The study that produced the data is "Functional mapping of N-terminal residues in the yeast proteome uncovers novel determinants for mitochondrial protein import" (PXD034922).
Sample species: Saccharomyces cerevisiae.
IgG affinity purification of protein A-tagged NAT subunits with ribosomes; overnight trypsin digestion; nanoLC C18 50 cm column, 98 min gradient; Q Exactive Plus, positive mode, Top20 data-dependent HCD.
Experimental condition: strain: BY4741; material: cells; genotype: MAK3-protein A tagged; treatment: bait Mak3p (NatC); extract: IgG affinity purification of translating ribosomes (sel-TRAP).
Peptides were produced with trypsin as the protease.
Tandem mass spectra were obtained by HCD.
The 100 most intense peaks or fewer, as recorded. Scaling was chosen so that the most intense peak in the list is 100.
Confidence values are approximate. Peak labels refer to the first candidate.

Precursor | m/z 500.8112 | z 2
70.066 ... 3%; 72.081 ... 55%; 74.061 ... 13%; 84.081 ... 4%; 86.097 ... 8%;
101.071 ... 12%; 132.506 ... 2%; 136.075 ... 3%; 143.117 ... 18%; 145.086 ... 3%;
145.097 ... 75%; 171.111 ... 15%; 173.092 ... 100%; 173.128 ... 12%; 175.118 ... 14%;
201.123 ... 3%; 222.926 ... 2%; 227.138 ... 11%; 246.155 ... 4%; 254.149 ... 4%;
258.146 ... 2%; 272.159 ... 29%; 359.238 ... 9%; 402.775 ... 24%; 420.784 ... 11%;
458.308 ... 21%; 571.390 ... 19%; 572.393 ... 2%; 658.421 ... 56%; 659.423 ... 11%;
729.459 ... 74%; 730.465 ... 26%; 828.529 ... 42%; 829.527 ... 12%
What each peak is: 175.118 y1 +R, 246.155 y2 +A, 359.238 y3 +L, 458.308 y4 +V, 571.390 y5 +L, 658.421 y6 +S, 729.459 y7 +A, 828.529 y8 +V, 173.092 b2 +TA, 272.159 b3 +V, 254.149 b3-H2O, 74.061 a1, 145.097 a2, 143.117 int AV-CO, 171.111 int AV, 173.128 int SL-CO, 201.123 int SL, 258.146 int VAS, 72.081 V immonium, 86.097 L/I immonium, 572.393 y5 isotope, 659.423 y6 isotope, 730.465 y7 isotope, 829.527 y8 isotope
Candidate sequences: {"TAVASLVLAR": "firm, 99%"}
Modified residues: none | Elemental formula: C44H81N13O13 | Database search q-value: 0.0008 | Observed mass: 999.608 Da | Specificity: one end was not made by the enzyme